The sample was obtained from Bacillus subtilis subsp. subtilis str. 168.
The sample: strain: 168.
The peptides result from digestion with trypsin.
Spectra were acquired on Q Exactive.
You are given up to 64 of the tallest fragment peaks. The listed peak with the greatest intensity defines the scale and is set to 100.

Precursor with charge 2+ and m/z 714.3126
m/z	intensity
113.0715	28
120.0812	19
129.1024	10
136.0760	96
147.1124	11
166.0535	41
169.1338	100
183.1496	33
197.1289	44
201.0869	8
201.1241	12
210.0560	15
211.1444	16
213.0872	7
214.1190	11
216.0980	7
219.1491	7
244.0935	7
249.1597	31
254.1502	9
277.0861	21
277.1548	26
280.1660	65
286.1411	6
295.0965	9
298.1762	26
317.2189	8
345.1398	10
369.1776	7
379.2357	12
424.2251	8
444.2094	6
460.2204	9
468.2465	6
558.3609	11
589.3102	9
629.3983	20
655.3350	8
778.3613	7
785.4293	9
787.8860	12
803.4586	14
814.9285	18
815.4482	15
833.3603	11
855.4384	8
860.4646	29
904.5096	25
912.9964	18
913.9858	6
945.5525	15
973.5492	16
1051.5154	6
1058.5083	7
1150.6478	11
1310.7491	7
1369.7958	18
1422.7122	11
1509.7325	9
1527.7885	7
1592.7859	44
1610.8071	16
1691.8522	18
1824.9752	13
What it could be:
1) GGVYSEGPMAALEM(ox) - 0.60
Precursor neutral mass: 1426.611 Da
Fragment annotation: 136.0760 Imm-Y, 166.0535 y1, 277.0861 y2-H2O, 214.1190 b3, 295.0965 y2, 778.3613 y7